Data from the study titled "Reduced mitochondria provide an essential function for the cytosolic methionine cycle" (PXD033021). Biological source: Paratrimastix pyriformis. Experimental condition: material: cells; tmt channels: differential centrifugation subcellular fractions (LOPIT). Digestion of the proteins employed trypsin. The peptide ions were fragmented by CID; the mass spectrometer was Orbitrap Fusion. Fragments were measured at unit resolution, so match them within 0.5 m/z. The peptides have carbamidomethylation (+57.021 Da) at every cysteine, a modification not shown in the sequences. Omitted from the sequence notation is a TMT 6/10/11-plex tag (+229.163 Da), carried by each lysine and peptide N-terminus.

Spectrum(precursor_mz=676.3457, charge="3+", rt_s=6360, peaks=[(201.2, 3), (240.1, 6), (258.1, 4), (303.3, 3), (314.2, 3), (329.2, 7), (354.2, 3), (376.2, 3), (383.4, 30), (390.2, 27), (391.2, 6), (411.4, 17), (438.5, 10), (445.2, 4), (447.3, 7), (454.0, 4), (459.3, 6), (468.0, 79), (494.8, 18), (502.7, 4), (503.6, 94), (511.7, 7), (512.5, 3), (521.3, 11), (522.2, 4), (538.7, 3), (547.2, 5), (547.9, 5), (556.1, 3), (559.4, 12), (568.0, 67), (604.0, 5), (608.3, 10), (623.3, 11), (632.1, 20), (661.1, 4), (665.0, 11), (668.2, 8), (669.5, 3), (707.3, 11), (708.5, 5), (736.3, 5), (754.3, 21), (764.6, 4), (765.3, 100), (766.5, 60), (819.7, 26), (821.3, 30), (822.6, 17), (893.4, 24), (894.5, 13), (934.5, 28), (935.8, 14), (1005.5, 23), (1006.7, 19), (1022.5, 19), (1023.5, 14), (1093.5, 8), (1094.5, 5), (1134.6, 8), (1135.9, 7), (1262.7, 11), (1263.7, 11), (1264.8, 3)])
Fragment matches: 303.3: y2; 390.2: y3; 521.3: y4; 668.2: y5; 765.3: y6; 383.4: y6(2+); 893.4: y7; 447.3: y7(2+); 1022.5: y8; 511.7: y8(2+); 1093.5: y9; 547.2: y9(2+); 604.0: y10(2+); 661.1: y11(2+); 608.3: b3; 707.3: b4; 821.3: b5; 411.4: b5(2+); 934.5: b6; 468.0: b6(2+); 1005.5: b7; 503.6: b7(2+); 1134.6: b8; 568.0: b8(2+); 1262.7: b9; 632.1: b9(2+); 754.3: b11(2+); 819.7: b12(2+); 623.3: b9-H2O(2+) or b9-NH3(2+); 391.2: y3 13C; 522.2: y4 13C; 708.5: b4 13C; 894.5: y7 13C; 1023.5: y8 13C; 1094.5: y9 13C; 1263.7: b9 13C
Peptide matches: {"YTNVNLAEQPFMSQR": 0.99}
Modifications: only the fixed ones | Error: +0.4 ppm | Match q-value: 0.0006